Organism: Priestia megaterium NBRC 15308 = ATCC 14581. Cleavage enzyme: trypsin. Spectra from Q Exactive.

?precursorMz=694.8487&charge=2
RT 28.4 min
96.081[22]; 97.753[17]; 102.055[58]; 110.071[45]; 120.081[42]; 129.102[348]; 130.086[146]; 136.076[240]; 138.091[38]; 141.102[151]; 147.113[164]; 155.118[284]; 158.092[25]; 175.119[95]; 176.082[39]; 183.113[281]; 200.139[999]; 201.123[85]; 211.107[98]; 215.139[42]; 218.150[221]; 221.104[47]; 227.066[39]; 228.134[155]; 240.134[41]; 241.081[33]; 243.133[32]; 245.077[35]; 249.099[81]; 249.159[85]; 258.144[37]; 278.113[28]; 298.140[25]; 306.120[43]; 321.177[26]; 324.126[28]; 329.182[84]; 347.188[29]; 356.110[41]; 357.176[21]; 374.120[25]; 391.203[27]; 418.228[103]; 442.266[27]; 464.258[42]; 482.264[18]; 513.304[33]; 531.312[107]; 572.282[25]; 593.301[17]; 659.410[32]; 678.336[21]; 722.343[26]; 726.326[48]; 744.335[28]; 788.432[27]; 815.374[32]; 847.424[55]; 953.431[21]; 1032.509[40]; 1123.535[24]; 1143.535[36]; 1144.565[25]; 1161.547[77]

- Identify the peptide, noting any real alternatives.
  #1 NIEDEEKLAEAK 99%

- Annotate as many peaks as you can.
  - y(1), 147.113
- y(2), 218.150
- y(3), 347.188
- y(4), 418.228
- y(5), 531.312
- y(6), 659.410
- y(9), 1032.509
- y(10), 1161.547
- b(2), 228.134
- b(3), 357.176
- y(1)-H2O, 129.102
- y(1)-NH3, 130.086
- y(2)-NH3, 201.123
- y(5)-H2O, 513.304
- y(10)-H2O, 1143.535
- y(10)-H2O++, 572.282
- b(2)-NH3, 211.107
- a(2), 200.139
- a(3), 329.182
- IE-CO internal, 215.139
- ED-H2O internal, 227.066
- EK-H2O internal, 240.134
- IE internal, 243.133
- ED internal, 245.077
- EK internal, 258.144
- EDE-H2O internal, 356.110
- EDE internal, 374.120
- EKLA internal, 442.266
- immonium E, 102.055

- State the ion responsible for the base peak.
  For m/z 200.139, the assignment is a(2): the first 2 residues (NI), charge 1+, minus CO.

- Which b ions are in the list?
  b2 and b3.

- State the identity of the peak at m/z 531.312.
  That peak, m/z 531.312, is y(5): the last 5 residues (LAEAK), charge 1+.